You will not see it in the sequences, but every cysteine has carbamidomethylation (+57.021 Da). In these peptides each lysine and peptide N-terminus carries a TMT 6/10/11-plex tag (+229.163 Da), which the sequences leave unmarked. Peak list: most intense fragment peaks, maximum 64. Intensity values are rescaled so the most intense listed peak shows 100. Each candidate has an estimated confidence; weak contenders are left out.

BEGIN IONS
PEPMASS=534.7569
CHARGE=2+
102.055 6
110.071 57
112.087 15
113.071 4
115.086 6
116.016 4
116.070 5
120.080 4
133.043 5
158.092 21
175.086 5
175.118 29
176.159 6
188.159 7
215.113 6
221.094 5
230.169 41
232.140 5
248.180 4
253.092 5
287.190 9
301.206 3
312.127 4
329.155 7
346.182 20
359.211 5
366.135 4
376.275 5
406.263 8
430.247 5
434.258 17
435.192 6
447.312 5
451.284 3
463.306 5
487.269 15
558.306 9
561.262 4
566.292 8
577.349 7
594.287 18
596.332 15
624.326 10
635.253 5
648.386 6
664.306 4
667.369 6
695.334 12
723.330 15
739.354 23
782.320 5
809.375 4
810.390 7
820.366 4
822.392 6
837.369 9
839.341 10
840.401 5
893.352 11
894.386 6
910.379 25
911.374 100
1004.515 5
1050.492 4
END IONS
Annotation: y1+ +R (175.118); y2+ +G (232.140); y3+ +N (346.182); y5+ +CE (635.253); y6+ +F (782.320); b1+ +G (287.190); b2+ +F (434.258); b3+ +C (594.287); b4+ +E (723.330); b5+ +N (837.369); b6+ +G (894.386); y1-NH3+ (158.092); y2-NH3+ (215.113); y3-NH3+ (329.155); a2+ (406.263); a3+ (566.292); a4+ (695.334); a5+ (809.375); imm. E (102.055); imm. R-NH3 (112.087); imm. F (120.080); imm. C(cam) (133.043); cleaved tag (230.169)
First choice: GFCENGR, 0.99
Modifications: only the fixed ones
Monoisotopic mass: 1067.5021 Da
Precursor mass error: -2.7 ppm
Matched intensity: 39%
Backbone bonds with an ion: 6 of 6
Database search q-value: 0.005
Order taken from the database: none

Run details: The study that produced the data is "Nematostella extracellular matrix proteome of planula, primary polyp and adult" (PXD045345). Organism(s): Nematostella vectensis. The sample: material: decellularized mesoglea (extracellular matrix). Protease: trypsin. The measurements were made on Q Exactive.